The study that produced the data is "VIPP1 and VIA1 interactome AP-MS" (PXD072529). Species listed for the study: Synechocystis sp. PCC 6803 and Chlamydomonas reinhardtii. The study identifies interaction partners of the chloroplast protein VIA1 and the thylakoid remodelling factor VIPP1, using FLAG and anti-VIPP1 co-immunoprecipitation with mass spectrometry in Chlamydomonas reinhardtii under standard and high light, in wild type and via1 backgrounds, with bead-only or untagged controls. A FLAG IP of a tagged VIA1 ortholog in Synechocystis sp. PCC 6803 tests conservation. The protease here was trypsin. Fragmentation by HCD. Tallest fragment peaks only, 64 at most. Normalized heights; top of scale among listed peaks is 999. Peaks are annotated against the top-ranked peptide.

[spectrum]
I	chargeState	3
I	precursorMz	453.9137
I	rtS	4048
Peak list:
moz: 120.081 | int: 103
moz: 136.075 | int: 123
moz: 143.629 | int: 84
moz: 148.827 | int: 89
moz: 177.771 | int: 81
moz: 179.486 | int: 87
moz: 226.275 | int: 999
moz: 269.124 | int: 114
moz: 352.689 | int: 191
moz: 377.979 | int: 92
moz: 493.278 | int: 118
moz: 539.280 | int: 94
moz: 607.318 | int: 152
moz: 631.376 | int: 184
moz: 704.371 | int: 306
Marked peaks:
493.278,y4
607.318,y5
704.371,y6
352.689,y6(2+)
539.280,b6-H2O
269.124,int(PNG)
Potential peptides:
- GPLTSTVPNGW(kyn)VK (confidence 0.40)